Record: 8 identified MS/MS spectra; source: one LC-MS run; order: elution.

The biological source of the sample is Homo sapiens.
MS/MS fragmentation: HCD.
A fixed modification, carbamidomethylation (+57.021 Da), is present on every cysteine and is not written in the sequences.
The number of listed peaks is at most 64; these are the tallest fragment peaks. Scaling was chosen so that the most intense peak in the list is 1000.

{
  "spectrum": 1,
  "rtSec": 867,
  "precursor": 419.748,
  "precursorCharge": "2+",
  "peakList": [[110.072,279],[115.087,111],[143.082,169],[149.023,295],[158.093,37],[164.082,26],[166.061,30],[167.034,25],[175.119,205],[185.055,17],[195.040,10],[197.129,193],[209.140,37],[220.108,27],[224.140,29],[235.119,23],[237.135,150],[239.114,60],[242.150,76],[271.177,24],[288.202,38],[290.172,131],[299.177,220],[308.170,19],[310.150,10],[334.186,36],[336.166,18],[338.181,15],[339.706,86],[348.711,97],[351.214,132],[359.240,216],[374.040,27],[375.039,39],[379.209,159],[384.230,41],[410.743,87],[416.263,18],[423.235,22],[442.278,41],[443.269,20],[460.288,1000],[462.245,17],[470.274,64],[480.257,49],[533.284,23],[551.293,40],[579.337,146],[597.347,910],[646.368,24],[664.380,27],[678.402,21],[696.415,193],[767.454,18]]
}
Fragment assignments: 110.072 imm(H), 115.087 a2, 143.082 b2, 158.093 y1-NH3, 175.119 y1, 209.140 internal VH-CO, 224.140 b3-H2O, 237.135 internal VH, 239.114 internal HT, 242.150 b3, 271.177 y2-NH3, 288.202 y2, 290.172 y5-H2O++, 299.177 y5++, 308.170 internal AVH, 310.150 internal HTA, 338.181 internal VHT, 339.706 y6-H2O++, 348.711 y6++, 351.214 a4, 359.240 y3, 379.209 b4, 384.230 y7++, 410.743 precursor-H2O++, 423.235 internal HTAI, 442.278 y4-H2O, 460.288 y4, 462.245 b5-H2O, 480.257 b5, 533.284 b6-H2O, 551.293 b6, 579.337 y5-H2O, 597.347 y5, 646.368 b7-H2O, 664.380 b7, 678.402 y6-H2O, 696.415 y6, 767.454 y7
Likeliest peptide: AAVHTAIR
Est. probability: 0.99
Matched intensity: 85%; Measured neutral mass: 837.481 Da

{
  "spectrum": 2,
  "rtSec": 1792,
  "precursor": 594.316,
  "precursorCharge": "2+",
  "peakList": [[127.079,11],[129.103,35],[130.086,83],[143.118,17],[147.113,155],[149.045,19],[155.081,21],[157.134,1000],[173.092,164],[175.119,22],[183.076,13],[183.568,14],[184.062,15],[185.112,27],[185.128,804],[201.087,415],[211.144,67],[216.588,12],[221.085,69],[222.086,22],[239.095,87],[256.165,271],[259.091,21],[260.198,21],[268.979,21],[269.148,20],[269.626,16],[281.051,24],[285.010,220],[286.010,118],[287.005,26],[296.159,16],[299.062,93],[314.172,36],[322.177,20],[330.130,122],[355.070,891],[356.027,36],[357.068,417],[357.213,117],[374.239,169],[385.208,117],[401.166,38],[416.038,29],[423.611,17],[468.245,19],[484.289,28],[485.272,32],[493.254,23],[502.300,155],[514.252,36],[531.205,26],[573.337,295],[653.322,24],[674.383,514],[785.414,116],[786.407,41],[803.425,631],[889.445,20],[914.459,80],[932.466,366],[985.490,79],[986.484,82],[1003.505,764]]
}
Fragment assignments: 129.103 y1-H2O, 130.086 y1-NH3, 147.113 y1, 155.081 internal TA-H2O, 157.134 a2, 173.092 internal TA, 183.076 internal AE-H2O, 185.128 b2, 201.087 internal AE, 256.165 b3, 259.091 internal EE, 260.198 y2, 296.159 internal LAE-H2O, 314.172 internal LAE, 330.130 internal AEE, 357.213 y3-NH3, 374.239 y3, 385.208 b4, 484.289 y4-H2O, 485.272 y4-NH3, 493.254 y9-H2O++, 502.300 y4, 514.252 b5, 573.337 y5, 674.383 y6, 785.414 y7-H2O, 803.425 y7, 914.459 y8-H2O, 932.466 y8, 985.490 y9-H2O, 986.484 y9-NH3, 1003.505 y9
Likeliest peptide: ALAEETAQNLK
Est. probability: 0.99
Matched intensity: 73%; Measured neutral mass: 1186.617 Da

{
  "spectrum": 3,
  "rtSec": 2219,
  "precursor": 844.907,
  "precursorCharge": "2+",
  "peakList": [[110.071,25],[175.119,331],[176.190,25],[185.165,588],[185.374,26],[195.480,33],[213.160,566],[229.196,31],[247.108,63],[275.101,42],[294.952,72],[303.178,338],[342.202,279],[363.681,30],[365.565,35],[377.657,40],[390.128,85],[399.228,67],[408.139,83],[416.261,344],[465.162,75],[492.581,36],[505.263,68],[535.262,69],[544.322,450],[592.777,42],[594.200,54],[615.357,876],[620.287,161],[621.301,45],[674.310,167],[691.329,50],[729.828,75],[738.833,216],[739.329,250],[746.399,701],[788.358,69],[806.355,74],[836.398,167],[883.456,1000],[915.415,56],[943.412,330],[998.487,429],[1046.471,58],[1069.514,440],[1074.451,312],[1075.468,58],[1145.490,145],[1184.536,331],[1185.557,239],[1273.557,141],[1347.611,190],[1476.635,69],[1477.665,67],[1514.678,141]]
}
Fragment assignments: 110.071 imm(H), 175.119 y1, 185.165 a2, 213.160 b2, 303.178 y2, 342.202 b3, 390.128 internal EYD-H2O, 399.228 y3-NH3, 408.139 internal EYD, 416.261 y3, 465.162 internal YDAD, 505.263 b4, 535.262 y9++, 544.322 y4, 592.777 y10++, 615.357 y5, 620.287 b5, 674.310 y11++, 691.329 b6, 729.828 y12-H2O++, 738.833 y12++, 739.329 y12++ isotope, 746.399 y6, 788.358 y13++, 806.355 b7, 836.398 precursor-NH3++, 883.456 y7, 915.415 a8, 943.412 b8, 998.487 y8, 1069.514 y9, 1074.451 b9, 1145.490 b10, 1184.536 y10, 1273.557 b11, 1347.611 y11, 1476.635 y12, 1514.678 b13
Likeliest peptide: LVEYDADHMAQLQR
Est. probability: 0.99
Matched intensity: 91%; Measured neutral mass: 1687.799 Da

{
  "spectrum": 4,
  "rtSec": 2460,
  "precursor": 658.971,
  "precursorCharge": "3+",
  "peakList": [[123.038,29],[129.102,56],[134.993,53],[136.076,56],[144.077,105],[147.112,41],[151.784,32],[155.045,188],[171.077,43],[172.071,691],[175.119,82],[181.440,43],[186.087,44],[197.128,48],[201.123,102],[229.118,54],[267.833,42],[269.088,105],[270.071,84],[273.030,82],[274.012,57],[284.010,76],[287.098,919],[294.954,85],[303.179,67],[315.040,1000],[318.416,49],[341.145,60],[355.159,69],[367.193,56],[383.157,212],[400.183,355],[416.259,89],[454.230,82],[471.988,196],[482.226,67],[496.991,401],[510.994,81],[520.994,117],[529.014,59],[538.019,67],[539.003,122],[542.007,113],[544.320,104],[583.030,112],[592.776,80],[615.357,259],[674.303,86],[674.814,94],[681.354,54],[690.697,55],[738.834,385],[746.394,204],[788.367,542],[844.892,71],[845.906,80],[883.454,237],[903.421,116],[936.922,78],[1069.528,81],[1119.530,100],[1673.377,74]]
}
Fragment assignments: 136.076 imm(Y), 144.077 a2, 155.045 b2-NH3, 172.071 b2, 175.119 y1, 201.123 internal DL-CO, 229.118 internal DL, 269.088 b3-H2O, 270.071 b3-NH3, 287.098 b3, 303.179 y2, 383.157 b4-NH3, 400.183 b4, 416.259 y3, 482.226 b5-NH3, 544.320 y4, 592.776 y10++, 615.357 y5, 674.303 y11++, 738.834 y12++, 746.394 y6, 788.367 y13++, 844.892 y14++, 883.454 y7, 1069.528 y9
Likeliest peptide: NGDLVEYDADHMAQLQR
Est. probability: 0.99
Matched intensity: 57%; Measured neutral mass: 1973.891 Da

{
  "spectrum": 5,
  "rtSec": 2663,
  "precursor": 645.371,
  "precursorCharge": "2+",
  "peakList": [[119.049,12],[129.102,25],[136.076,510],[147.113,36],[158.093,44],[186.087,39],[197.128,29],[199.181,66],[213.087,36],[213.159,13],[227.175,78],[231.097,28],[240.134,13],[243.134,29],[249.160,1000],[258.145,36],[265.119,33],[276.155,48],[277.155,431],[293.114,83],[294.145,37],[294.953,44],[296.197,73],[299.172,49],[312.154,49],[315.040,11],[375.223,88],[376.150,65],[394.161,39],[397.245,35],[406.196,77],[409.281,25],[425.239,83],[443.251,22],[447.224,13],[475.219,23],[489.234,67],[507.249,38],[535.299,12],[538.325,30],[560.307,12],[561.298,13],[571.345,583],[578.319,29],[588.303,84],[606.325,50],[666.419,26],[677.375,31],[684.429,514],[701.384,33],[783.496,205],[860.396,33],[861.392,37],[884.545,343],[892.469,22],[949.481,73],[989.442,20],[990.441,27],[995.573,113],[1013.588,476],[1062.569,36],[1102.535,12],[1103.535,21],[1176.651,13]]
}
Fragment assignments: 129.102 y1-H2O, 136.076 imm(Y), 147.113 y1, 197.128 internal PV, 213.087 internal ET-H2O, 213.159 internal VL, 231.097 internal ET, 249.160 a2, 258.145 y2-H2O, 265.119 internal YE-CO, 276.155 y2, 277.155 b2, 293.114 internal YE, 296.197 internal PVV, 375.223 y3, 376.150 internal YET-H2O, 394.161 internal YET, 406.196 b3, 409.281 internal VLPV, 425.239 internal PVVE, 443.251 internal ETVL, 489.234 b4-H2O, 507.249 b4, 571.345 y5, 588.303 b5-H2O, 666.419 y6-H2O, 684.429 y6, 701.384 b6-H2O, 783.496 y7, 884.545 y8, 995.573 y9-H2O, 1013.588 y9, 1176.651 y10
Likeliest peptide: LYETVLPVVEK
Est. probability: 0.99
Matched intensity: 84%; Measured neutral mass: 1288.727 Da

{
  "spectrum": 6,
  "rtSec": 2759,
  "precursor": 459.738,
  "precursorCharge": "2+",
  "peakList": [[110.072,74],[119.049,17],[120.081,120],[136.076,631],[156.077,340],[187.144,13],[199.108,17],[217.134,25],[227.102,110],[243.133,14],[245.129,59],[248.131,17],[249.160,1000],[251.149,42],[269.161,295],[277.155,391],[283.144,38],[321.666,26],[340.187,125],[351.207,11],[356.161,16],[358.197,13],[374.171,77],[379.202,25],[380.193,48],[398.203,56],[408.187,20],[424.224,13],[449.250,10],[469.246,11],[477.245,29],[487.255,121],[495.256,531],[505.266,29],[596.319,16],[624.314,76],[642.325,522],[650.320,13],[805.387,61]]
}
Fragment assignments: 110.072 imm(H), 120.081 imm(F), 136.076 imm(Y), 156.077 y1, 199.108 internal PE-CO, 217.134 internal FP-CO, 227.102 internal PE, 243.133 internal EL, 245.129 internal FP, 248.131 y4++, 249.160 a2, 251.149 y2-H2O, 269.161 y2, 277.155 b2, 321.666 y5++, 340.187 internal PEL, 356.161 internal FPE-H2O, 374.171 internal FPE, 380.193 y3-H2O, 398.203 y3, 424.224 b3, 477.245 y4-H2O, 487.255 internal FPEL, 495.256 y4, 624.314 y5-H2O, 642.325 y5, 650.320 b5, 805.387 y6
Likeliest peptide: LYFPELH
Est. probability: 0.99
Matched intensity: 96%; Measured neutral mass: 917.461 Da

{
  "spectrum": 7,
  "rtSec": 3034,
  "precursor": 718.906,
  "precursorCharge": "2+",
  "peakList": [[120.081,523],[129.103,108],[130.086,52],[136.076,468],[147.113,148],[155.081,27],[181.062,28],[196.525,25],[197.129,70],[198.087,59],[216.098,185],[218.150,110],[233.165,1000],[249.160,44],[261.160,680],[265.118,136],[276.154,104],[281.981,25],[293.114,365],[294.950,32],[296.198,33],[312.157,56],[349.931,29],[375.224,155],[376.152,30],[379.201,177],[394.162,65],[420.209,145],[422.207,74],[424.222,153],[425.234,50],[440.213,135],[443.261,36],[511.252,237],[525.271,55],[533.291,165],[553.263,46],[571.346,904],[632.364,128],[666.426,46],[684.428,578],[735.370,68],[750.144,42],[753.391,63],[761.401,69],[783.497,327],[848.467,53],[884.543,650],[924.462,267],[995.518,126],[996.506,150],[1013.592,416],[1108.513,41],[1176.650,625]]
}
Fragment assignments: 120.081 imm(F), 129.103 y1-H2O, 130.086 y1-NH3, 136.076 imm(Y), 147.113 y1, 197.129 internal PV, 233.165 a2, 261.160 b2, 265.118 internal YE-CO, 276.154 y2, 293.114 internal YE, 296.198 internal PVV, 375.224 y3, 376.152 internal YET-H2O, 394.162 internal YET, 424.222 b3, 525.271 a4, 553.263 b4, 571.346 y5, 666.426 y6-H2O, 684.428 y6, 735.370 b6-H2O, 753.391 b6, 783.497 y7, 848.467 b7-H2O, 884.543 y8, 1013.592 y9, 1176.650 y10
Likeliest peptide: FLYETVLPVVEK
Est. probability: 0.99
Matched intensity: 76%; Measured neutral mass: 1435.797 Da

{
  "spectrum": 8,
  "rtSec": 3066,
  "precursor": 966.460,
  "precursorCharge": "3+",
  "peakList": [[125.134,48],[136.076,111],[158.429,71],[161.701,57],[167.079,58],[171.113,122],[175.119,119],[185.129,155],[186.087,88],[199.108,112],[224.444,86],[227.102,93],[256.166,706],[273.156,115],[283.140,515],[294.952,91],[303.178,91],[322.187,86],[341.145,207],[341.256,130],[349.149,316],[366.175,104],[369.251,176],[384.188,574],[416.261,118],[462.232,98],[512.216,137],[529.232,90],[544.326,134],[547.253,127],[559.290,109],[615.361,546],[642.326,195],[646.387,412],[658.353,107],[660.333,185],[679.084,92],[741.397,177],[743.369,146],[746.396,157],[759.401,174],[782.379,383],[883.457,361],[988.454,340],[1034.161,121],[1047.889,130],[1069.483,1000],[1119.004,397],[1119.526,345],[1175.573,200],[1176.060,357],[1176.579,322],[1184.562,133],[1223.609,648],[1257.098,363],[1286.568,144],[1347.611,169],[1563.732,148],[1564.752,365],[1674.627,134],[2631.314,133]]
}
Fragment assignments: 136.076 imm(Y), 171.113 a2, 175.119 y1, 186.087 internal GQ, 199.108 b2, 283.140 internal PGQ, 303.178 y2, 349.149 internal GQY, 366.175 b4-H2O, 384.188 b4, 416.261 y3, 462.232 internal GQYL, 529.232 b5-H2O, 544.326 y4, 547.253 b5, 559.290 internal PGQYL, 615.361 y5, 642.326 b6-H2O, 658.353 internal PGQYLV, 660.333 b6, 741.397 b7-H2O, 746.396 y6, 759.401 b7, 883.457 y7, 1069.483 y18++, 1119.004 y19++, 1175.573 y20++, 1184.562 y10, 1257.098 y21++, 1347.611 y11
Likeliest peptide: TPGQYLVYNGDLVEYDADHMAQLQR selected as M+1
Est. probability: 0.90
Matched intensity: 52%; Measured neutral mass: 2896.358 Da (M+1 peak)